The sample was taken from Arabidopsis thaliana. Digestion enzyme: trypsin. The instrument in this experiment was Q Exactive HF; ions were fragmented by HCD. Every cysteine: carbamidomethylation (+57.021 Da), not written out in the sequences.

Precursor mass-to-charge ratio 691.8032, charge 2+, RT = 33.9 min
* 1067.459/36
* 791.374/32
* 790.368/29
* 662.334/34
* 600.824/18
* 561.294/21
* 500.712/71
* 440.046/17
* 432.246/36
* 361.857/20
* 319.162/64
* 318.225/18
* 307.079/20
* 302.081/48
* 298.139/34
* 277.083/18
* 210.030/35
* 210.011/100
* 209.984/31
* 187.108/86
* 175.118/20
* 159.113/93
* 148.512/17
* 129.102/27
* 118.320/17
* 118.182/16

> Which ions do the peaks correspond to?
y3 (319.162) | y4 (432.246) | y5 (561.294) | y6 (662.334) | y7 (791.374) | y9 (1067.459) | b2 (187.108) | y1-H2O (129.102) | b3-H2O (298.139) | a2 (159.113)

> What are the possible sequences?
VSEEM(ox)ETELGDK
Assignment confidence: firm

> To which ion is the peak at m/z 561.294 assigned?
m/z 561.294 is labelled y5, which refers to the last 5 residues (ELGDK), charge 1+.

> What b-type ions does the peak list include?
b2.